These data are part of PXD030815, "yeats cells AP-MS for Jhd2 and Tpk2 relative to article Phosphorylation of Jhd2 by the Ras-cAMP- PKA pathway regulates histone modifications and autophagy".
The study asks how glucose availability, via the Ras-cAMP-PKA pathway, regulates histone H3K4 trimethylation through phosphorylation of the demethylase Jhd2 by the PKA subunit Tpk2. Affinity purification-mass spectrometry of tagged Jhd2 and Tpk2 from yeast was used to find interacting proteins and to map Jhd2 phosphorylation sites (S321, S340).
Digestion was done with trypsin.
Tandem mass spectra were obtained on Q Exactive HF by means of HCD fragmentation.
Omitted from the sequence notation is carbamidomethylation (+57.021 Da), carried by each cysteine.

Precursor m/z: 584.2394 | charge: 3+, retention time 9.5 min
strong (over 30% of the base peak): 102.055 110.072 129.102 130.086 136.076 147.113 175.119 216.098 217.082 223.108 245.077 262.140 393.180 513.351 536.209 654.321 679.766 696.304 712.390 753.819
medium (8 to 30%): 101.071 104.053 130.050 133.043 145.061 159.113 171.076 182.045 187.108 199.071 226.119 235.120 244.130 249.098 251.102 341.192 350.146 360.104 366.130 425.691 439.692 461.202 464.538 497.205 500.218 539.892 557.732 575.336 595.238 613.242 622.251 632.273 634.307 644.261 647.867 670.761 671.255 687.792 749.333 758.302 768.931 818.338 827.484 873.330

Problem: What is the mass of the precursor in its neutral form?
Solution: With 1.00728 as the proton mass, (m/z − 1.00728) × 3 = 1749.696 Da.

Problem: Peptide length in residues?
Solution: 14 residues.

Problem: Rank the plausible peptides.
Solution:
- N[Deamidated]EDQRPHDYSDMDK	firm

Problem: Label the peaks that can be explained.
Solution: 101.071 -> immonium Q; 102.055 -> immonium E; 104.053 -> immonium M; 110.072 -> immonium H; 129.102 -> y1-H2O; 130.086 -> y1-NH3; 136.076 -> immonium Y; 147.113 -> y1; 217.082 -> a2; 223.108 -> internal YS-CO; 235.120 -> internal PH; 244.130 -> y2-H2O; 245.077 -> b2; 251.102 -> internal YS; 262.140 -> y2; 350.146 -> internal PHD; 360.104 -> b3; 366.130 -> internal DYS; 393.180 -> y3; 439.692 -> b7(2+); 464.538 -> y11(3+); 497.205 -> b8(2+); 595.238 -> y5; 613.242 -> b10-H2O(2+); 622.251 -> b10(2+); 632.273 -> y10(2+); 644.261 -> b5; 670.761 -> b11-H2O(2+); 671.255 -> b11-NH3(2+); 679.766 -> b11(2+); 687.792 -> y11-NH3(2+); 696.304 -> y11(2+); 753.819 -> y12(2+); 758.302 -> y6; 818.338 -> y13(2+); 873.330 -> y7